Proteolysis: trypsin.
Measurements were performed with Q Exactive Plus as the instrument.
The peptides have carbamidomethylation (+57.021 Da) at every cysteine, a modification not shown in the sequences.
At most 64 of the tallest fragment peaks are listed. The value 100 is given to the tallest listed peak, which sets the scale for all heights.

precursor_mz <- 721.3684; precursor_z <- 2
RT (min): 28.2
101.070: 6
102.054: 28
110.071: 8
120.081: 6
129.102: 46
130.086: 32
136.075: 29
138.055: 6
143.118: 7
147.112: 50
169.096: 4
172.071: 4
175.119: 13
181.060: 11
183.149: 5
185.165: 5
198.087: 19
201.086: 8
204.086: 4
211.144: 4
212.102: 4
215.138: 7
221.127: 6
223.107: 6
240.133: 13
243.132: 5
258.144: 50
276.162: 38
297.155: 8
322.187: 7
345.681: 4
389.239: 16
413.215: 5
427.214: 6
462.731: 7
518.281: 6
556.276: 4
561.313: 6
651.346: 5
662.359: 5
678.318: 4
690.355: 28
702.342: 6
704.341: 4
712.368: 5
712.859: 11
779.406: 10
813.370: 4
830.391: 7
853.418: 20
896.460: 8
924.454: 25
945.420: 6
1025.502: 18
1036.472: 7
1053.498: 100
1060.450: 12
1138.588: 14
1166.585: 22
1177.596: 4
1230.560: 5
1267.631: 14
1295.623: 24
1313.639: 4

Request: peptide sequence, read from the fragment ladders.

In neutral form, the 2+ precursor at m/z 721.3684 has a mass of 1440.722 Da.

Stepping through the y ions from the C-terminus, beginning from water plus a proton (19.018):
y1 147.112: +128.094 = K
y3 389.239: +242.127 = tentatively E + L/I, or K + N, order unknown
y4 518.281: +129.042 = E
The last y ion falls 923.45 short of MH+, which corresponds to a gap, left open

b-ion series, N-terminus onward, starting at 1.007 (a proton):
b 561.313: +560.306 = a gap, left open
b 690.355: +129.042 = E
b 853.418: +163.063 = Y
b 924.454: +71.036 = A
b 1053.498: +129.044 = E
b 1166.585: +113.087 = L/I
b 1295.623: +129.038 = E
Delta (MH+ - H2O - last b): 128.10 = K

Result: <560.306>EYAELEK, incomplete where a mass is shown. L = Leu or Ile.

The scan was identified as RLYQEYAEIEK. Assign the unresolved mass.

560.306 = RLYQ (calculated 560.307)
Its calculated mass is 1440.725 Da, and the precursor gives 1440.722.

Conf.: firm
Peak assignments:
y1+ 147.112
y3+ 389.239
y4+ 518.281
b4+ 561.313
b5+ 690.355
b5++ 345.681
b6+ 853.418
b6++ 427.214
b7+ 924.454
b7++ 462.731
b8+ 1053.498
b9+ 1166.585
b10+ 1295.623
y1-H2O+ 129.102
y1-NH3+ 130.086
y2-H2O+ 258.144
b8-NH3+ 1036.472
a5+ 662.359
a7+ 896.460
a8+ 1025.502
a9+ 1138.588
a10+ 1267.631
p-H2O++ 712.368
p-NH3++ 712.859
internal AE 201.086
internal EI-CO 215.138
internal EI 243.132
imm(Q) 101.070
imm(E) 102.054
imm(Y) 136.075